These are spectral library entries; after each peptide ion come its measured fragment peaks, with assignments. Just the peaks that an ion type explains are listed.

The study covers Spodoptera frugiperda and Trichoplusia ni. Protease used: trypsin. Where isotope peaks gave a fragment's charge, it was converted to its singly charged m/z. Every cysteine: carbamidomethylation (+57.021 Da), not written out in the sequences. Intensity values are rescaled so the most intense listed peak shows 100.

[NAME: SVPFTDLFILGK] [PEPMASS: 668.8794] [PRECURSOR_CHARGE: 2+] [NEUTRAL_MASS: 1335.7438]
120.0808 / 1.8 <Imm-F>
129.1024 / 3.4 <y1-H2O>
147.1128 / 3.7 <y1>
159.1130 / 37.3 <a2>
186.1240 / 1.7 <y2-H2O>
187.1078 / 9.5 <b2>
204.1344 / 17.1 <y2>
217.1337 / 39.0 <int PF-CO>
245.1289 / 18.4 <int PF>
317.2185 / 15.7 <y3>
330.1668 / 3.1 <int TDL>
346.1761 / 5.0 <int PFT>
376.1861 / 1.6 <int DLF>
430.3032 / 6.8 <y4>
461.2029 / 11.1 <int PFTD>
477.2326 / 7.2 <int FTDL>
574.2878 / 7.7 <int PFTDL>
577.3691 / 9.6 <y5>
690.4559 / 9.6 <y6>
721.3568 / 19.6 <int PFTDLF>
805.4821 / 18.8 <y7>
906.5286 / 76.6 <y8>
1035.5800 / 3.9 <y9-H2O>
1053.6011 / 44.7 <y9>
1132.6416 / 33.4 <y10-H2O>
1150.6523 / 100.0 <y10>
Confidence in the match: 0.99